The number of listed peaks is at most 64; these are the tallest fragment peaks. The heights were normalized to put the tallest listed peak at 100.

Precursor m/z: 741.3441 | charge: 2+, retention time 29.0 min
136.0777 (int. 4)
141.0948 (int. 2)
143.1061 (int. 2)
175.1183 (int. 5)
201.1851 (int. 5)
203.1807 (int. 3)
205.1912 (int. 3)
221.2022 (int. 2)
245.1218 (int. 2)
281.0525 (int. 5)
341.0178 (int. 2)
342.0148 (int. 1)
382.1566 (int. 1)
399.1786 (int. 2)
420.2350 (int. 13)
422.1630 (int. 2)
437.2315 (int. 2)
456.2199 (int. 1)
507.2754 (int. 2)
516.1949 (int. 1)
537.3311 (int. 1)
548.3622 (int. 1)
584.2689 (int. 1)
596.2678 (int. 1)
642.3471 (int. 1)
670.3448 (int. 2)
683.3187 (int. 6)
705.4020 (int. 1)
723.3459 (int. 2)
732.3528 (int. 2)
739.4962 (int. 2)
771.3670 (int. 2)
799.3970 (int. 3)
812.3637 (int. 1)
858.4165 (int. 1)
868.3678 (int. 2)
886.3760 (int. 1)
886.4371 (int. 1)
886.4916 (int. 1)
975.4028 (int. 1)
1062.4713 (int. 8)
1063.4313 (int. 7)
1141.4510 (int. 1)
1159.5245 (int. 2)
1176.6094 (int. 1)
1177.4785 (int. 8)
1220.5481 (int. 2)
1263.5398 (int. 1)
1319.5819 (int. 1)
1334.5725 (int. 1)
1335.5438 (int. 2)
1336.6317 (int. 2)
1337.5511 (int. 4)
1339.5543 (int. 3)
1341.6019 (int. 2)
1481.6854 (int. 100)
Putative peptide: (+304.21)-DSYESYGNSR
ID confidence: 99%
Close rivals: none close
PTMs: an iTRAQ 8-plex tag on the N-terminus
Molecular formula: C55[13C]7H92N17[15N]O24
Theoretical neutral mass: 1480.6737 Da
Precursor mass error: -0.0 ppm
Share of listed intensity explained: 64%
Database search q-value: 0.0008
Residues the ladder does not order: Y6-N8
Interpreted peaks:
  136.0777 immonium Y
  175.1183 y1
  245.1218 y2-17
  420.2350 b1
  507.2754 b2
  596.2678 y5
  642.3471 a3
  670.3448 b3
  683.3187 y6
  732.3528 p-18^2+
  799.3970 b4
  812.3637 y7
  975.4028 y8
  1062.4713 y9
  1220.5481 b8
  1481.6854 p

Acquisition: The sample material stems from Homo sapiens. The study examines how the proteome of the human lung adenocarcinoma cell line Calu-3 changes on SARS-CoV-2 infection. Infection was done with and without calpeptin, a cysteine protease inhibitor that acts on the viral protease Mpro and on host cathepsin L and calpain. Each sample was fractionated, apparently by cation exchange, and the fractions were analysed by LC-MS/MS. Recorded for this sample: strain: Calu-3; material: cells. Digest: trypsin. Analysis was carried out on TripleTOF 5600.